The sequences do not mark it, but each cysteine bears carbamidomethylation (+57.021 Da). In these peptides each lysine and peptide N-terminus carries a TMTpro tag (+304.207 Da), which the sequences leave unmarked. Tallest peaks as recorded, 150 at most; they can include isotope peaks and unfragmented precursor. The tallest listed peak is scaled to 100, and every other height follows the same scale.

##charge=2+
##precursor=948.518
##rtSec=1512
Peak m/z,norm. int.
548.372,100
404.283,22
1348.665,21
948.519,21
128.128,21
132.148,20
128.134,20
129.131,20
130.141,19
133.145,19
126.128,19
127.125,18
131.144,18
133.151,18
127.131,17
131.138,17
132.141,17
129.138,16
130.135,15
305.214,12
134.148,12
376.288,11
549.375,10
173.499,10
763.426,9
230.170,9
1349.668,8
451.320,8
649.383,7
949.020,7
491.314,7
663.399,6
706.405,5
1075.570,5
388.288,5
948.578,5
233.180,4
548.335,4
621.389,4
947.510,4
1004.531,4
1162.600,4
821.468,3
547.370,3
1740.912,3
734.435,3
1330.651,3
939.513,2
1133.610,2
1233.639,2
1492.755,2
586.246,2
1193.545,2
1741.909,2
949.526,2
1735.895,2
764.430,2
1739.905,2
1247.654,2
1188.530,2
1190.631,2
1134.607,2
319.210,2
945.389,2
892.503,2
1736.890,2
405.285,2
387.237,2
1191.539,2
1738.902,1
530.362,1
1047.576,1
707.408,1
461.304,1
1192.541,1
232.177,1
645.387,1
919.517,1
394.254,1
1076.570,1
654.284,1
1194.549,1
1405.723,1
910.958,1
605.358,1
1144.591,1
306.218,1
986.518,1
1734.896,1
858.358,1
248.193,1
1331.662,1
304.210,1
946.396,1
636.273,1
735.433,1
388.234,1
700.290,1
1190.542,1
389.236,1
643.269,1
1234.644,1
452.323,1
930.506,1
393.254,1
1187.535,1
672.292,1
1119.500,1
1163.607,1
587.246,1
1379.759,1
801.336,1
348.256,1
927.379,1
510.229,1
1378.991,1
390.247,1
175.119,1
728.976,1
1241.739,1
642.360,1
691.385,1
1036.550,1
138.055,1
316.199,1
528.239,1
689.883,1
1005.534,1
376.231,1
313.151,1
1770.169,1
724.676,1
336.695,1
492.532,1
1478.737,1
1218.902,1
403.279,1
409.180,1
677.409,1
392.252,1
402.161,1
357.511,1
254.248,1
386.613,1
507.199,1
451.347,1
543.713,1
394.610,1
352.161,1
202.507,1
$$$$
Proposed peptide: VSGTGGPSGASADPK
Confidence in the match: 0.99
Explained intensity: 84%
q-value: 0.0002
From protein: Calsyntenin-3 (Clstn3, Q8R553)
Location: 878-892
Taxon: Rattus norvegicus
Order taken from the database: S8-G9
Ion assignments:
m/z 548.372: y2
m/z 404.283: b1
m/z 1348.665: b13
m/z 948.519: p++
m/z 128.128: reporter ion
m/z 132.148: reporter ion
m/z 128.134: reporter ion
m/z 129.131: reporter ion
m/z 130.141: reporter ion
m/z 133.145: reporter ion
m/z 126.128: reporter ion
m/z 127.125: reporter ion
m/z 131.144: reporter ion
m/z 133.151: reporter ion
m/z 127.131: reporter ion
m/z 131.138: reporter ion
m/z 132.141: reporter ion
m/z 129.138: reporter ion
m/z 130.135: reporter ion
m/z 305.214: whole tag
m/z 134.148: reporter ion
m/z 376.288: a1
m/z 549.375: y2 13C
m/z 763.426: b6
m/z 1349.668: b13 13C
m/z 451.320: y1
m/z 649.383: b4
m/z 949.020: p++ 13C
m/z 491.314: b2
m/z 663.399: y3
m/z 706.405: b5
m/z 1075.570: b10
m/z 548.335: b3
m/z 621.389: a4
m/z 1004.531: b9
m/z 1162.600: b11
m/z 821.468: y5
m/z 734.435: y4
m/z 1330.651: b13-H2O
m/z 939.513: p-H2O++
m/z 1133.610: y9
m/z 1233.639: b12
m/z 1492.755: y14
m/z 949.526: p++ 13C2
m/z 764.430: b6 13C
m/z 1247.654: y11
m/z 1190.631: y10
m/z 1134.607: a11
m/z 892.503: y6
m/z 405.285: b1 13C
m/z 530.362: y2-H2O
m/z 1047.576: a10
m/z 707.408: b5 13C
m/z 645.387: y3-H2O
m/z 1076.570: b10 13C
m/z 1405.723: y13
m/z 1144.591: b11-H2O
m/z 306.218: whole tag 13C
m/z 986.518: b9-H2O
m/z 1331.662: b13-H2O 13C
m/z 735.433: a6
m/z 1234.644: b12 13C
m/z 452.323: y1 13C
m/z 1163.607: b11 13C
m/z 1036.550: y8
m/z 1005.534: b9 13C
m/z 313.151: int. TGGP

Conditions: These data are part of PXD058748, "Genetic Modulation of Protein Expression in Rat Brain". The sample was prepared from Rattus norvegicus. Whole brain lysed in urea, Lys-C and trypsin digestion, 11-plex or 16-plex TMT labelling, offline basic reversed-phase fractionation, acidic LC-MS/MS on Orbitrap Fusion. Protease: trypsin. For these measurements the instrument was Orbitrap Fusion and fragmentation was done by HCD.